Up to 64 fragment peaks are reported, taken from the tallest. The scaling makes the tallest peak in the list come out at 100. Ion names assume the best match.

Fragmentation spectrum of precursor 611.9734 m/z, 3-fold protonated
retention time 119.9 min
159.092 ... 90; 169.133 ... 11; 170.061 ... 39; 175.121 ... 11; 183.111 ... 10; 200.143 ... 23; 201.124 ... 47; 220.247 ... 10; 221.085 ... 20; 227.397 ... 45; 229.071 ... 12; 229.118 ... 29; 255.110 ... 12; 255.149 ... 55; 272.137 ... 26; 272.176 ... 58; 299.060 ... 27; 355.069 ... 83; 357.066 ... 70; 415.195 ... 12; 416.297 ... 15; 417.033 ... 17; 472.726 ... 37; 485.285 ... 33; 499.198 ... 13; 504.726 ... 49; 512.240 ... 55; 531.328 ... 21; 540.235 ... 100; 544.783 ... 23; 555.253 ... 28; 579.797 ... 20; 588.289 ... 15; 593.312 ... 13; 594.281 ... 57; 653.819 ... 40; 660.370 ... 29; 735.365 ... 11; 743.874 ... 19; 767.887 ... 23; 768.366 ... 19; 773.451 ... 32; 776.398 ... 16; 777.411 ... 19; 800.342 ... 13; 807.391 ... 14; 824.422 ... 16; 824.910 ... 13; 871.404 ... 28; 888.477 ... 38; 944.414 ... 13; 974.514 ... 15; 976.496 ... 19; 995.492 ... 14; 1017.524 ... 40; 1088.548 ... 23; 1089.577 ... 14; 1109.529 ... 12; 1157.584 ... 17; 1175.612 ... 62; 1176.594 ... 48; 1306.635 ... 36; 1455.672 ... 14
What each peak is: 159.092 W immonium | 272.176 a(2) | 415.195 b(3) | 416.297 y(3) | 531.328 y(4) | 544.783 y(9)^2 | 579.797 y(10)-NH3^2 | 588.289 y(10)^2 | 653.819 y(11)^2 | 660.370 y(5) | 767.887 y(13)^2 | 773.451 y(6) | 824.422 y(14)^2 | 888.477 y(7) | 1017.524 y(8) | 1088.548 y(9) | 1157.584 y(10)-H2O | 1175.612 y(10) | 1306.635 y(11)
Proposed peptide: WLDIMSAEDIEDRLK - 99%
Chemical formula: C80H128N20O27S
Cleavages seen: 12 of 14
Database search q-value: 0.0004
From protein: Chorismate synthase (aroC, Q04JX3)
Order not fixed by the main ion series: R13-K15

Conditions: Organism: Streptococcus pneumoniae D39. Recorded for this sample: strain: D39; material: cell lysate; medium: C+Y medium; time: exponential phase (OD600 0.2); extract: GFP-Trap pull-down. enzyme=trypsin. Instrument = Orbitrap Exploris 480.